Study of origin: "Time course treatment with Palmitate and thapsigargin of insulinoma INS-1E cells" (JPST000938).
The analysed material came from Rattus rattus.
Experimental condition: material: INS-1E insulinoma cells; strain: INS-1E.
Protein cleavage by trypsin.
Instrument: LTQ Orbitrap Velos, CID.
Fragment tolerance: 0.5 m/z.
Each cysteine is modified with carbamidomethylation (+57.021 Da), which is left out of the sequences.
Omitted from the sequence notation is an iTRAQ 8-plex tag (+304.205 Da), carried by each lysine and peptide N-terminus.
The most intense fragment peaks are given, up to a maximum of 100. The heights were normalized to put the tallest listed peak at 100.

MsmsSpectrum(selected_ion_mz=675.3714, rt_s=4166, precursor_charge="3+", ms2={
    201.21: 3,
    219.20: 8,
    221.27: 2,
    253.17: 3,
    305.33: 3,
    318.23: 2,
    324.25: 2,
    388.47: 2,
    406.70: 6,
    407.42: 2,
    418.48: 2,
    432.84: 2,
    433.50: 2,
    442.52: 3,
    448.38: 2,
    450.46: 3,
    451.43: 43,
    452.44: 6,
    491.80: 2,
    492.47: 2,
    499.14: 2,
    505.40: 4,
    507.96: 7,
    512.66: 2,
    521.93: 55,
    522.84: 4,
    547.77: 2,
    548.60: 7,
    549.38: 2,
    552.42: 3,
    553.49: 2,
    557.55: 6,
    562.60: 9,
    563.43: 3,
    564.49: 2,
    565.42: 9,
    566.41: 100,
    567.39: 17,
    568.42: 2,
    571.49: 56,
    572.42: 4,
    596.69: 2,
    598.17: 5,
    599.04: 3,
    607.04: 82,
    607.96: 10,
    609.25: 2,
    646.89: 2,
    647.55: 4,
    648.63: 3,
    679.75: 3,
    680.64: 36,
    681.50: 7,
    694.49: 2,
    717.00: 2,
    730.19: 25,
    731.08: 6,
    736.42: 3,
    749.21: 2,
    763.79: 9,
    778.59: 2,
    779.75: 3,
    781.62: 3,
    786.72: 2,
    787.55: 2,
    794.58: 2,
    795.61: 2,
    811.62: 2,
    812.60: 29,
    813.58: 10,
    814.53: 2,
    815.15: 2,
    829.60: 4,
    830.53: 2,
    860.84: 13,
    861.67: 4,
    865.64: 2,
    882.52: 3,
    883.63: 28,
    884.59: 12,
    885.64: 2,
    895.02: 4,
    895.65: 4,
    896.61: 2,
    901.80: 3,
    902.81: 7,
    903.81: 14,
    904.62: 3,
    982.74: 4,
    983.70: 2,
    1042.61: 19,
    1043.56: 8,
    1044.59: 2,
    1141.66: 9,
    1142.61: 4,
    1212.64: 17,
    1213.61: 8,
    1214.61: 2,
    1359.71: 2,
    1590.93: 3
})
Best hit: TVM[Oxidation]ENFVAFVDK (confident)
Mods: oxidation on M3; Calculated mass: 2023.0910 Da; Precursor mass error: +0.7 ppm; Intensity explained: 73%; Bond coverage: 9 of 11; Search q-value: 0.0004; Observed mass: 2023.092 Da
Identified fragments:
442.52 → y5++
451.43 → y1
452.44 → y1 M+1
491.80 → y6++
505.40 → b2
521.93 → b6++
562.60 → b7-H2O++
565.42 → y7++
566.41 → y2
567.39 → y2 M+1
571.49 → b7++
607.04 → b8++
647.55 → y3-H2O
680.64 → b9++
730.19 → b10++
781.62 → b4
794.58 → y4-H2O
795.61 → y4-H2O M+1
812.60 → y4
813.58 → y4 M+1
865.64 → y5-H2O
883.63 → y5
884.59 → y5 M+1
895.65 → b5
896.61 → b5 M+1
982.74 → y6
983.70 → y6 M+1
1042.61 → b6
1043.56 → b6 M+1
1141.66 → b7
1142.61 → b7 M+1
1212.64 → b8
1213.61 → b8 M+1
1359.71 → b9